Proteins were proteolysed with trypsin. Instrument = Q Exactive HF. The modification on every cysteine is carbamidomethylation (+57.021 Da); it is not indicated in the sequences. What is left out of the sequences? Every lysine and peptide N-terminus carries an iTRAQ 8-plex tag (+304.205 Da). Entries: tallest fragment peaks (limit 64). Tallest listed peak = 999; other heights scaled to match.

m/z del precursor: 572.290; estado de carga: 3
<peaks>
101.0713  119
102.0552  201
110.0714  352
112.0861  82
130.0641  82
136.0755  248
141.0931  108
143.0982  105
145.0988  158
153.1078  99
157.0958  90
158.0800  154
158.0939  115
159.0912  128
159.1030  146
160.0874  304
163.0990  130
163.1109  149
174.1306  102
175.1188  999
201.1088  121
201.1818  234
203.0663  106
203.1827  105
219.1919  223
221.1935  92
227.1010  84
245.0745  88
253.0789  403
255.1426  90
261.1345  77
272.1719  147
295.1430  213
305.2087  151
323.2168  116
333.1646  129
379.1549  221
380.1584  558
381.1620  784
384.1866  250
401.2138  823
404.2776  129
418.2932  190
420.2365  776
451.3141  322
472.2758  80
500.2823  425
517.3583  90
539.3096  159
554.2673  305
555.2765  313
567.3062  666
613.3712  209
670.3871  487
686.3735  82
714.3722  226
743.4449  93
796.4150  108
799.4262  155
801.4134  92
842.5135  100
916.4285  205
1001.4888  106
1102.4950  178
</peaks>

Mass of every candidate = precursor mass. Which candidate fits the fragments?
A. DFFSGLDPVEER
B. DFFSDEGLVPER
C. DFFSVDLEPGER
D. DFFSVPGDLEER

DFFSDEGLVPER, option B.

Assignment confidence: near certain, 99%
Fragment ions:
102.0552  imm. E
112.0861  imm. R-NH3
158.0939  y1-NH3
175.1188  y1
201.1088  y3 2+
203.0663  SD internal
227.1010  PE internal
245.0745  DE internal
295.1430  FF internal
384.1866  y3-NH3
401.2138  y3
420.2365  b1
500.2823  y4
539.3096  a2
567.3062  b2
613.3712  y5
670.3871  y6
686.3735  a3
714.3722  b3
799.4262  y7
801.4134  b4
916.4285  b5
1001.4888  y9
1102.4950  b7